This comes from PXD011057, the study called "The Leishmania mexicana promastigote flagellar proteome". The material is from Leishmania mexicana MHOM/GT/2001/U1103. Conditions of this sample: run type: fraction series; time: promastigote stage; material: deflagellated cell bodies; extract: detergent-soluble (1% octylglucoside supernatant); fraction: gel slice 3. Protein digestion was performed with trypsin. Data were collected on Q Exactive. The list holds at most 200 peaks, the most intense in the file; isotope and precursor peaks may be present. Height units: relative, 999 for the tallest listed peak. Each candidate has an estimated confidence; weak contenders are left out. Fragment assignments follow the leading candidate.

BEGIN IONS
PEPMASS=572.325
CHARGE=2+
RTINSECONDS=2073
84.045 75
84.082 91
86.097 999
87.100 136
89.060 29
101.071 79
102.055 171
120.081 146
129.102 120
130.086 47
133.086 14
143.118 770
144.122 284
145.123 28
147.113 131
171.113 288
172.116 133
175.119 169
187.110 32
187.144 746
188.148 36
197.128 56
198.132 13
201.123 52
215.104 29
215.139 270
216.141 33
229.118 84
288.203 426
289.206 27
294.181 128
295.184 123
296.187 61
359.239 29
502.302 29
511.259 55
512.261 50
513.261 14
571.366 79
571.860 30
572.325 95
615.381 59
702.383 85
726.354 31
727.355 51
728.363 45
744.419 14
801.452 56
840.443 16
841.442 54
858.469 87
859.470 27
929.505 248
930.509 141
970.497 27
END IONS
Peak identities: y1 +R at 175.12, y2 +L at 288.20, y4 +VD at 502.30, y5 +L at 615.38, y6 +E at 744.42, y7 +N at 858.47, y8 +A at 929.51, b2 +TL at 215.14, y7-NH3 at 841.44, b2-H2O at 197.13, a2 at 187.14, parent++ at 572.33, VD-CO internal at 187.11, DL-CO internal at 201.12, VD internal at 215.10, DL internal at 229.12, immonium E-H2O at 84.05, immonium L/I at 86.10, immonium E at 102.06, immonium L/I isotope at 87.10, a2 isotope at 188.15, b2-H2O isotope at 198.13, b2 isotope at 216.14, y2 isotope at 289.21, y7 isotope at 859.47, y8 isotope at 930.51
Likeliest peptide: TLANELVDLR, 90%
Elemental formula: C49H86N14O17; Calculated mass: 1142.6295 Da; Intensity explained: 57%; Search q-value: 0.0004; Residues the ladder does not order: T1-L2, V7-D8